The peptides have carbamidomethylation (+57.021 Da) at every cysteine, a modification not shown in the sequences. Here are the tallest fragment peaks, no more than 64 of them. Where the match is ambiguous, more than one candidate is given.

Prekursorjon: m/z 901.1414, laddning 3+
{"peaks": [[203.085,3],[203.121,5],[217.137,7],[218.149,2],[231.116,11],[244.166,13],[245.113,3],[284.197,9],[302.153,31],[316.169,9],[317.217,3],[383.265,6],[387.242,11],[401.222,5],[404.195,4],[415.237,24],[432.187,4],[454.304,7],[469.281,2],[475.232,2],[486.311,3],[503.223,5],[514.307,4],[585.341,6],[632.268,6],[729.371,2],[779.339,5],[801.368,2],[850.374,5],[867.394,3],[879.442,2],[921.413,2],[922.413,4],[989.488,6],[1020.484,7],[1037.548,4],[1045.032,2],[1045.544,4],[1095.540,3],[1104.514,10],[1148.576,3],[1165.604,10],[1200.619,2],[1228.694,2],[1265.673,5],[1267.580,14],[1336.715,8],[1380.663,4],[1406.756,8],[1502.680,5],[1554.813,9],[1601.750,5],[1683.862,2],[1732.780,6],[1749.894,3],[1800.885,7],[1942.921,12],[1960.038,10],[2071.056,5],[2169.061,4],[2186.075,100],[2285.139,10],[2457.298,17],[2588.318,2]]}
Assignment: IMGPTIEPIKQLLYDNDDTNIVAK 0.99
Chemical formula: C120H197N29O39S
Monoisotopic mass: 2700.4044 Da
Precursor mass error: -0.8 ppm
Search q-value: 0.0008
Fragment annotation: y2 +AK (218.149), y3 +V (317.217), y9 (989.488), y10 +D (1104.514), y11 +Y (1267.580), y12 +L (1380.663), y15 +KQL (1749.894), y17 +PI (1960.038), y18^2 +E (1045.032), y22 (2457.298), y23 +M (2588.318), b3 +IMG (302.153), y18-H2O (2071.056), a2 (217.137), int. IVA (284.197)

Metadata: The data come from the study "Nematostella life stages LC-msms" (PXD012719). The sample originates from Nematostella vectensis. The proteins had been digested by trypsin. Analysis was carried out on Q Exactive. Processing: isotope clusters collapsed and converted to charge 1; other peaks left as measured.